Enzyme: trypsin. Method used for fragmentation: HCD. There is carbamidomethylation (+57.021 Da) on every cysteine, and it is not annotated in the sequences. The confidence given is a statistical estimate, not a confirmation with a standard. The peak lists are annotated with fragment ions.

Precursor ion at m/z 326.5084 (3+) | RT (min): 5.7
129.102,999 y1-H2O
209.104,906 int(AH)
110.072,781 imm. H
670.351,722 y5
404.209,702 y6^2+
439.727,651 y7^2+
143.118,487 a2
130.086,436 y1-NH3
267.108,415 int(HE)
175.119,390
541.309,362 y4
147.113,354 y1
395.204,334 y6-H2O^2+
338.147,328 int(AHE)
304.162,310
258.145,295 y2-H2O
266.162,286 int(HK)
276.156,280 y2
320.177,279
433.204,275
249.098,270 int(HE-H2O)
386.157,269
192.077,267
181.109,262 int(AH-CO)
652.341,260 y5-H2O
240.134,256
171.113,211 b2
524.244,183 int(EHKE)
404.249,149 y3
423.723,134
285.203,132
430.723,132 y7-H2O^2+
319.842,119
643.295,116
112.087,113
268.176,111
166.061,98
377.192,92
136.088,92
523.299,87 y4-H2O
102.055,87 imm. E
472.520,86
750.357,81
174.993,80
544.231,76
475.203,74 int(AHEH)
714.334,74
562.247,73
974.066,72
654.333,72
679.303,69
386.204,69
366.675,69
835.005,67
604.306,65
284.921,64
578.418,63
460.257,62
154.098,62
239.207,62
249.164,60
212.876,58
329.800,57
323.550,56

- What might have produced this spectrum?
  VAHEHKEK
Probability correct: 0.99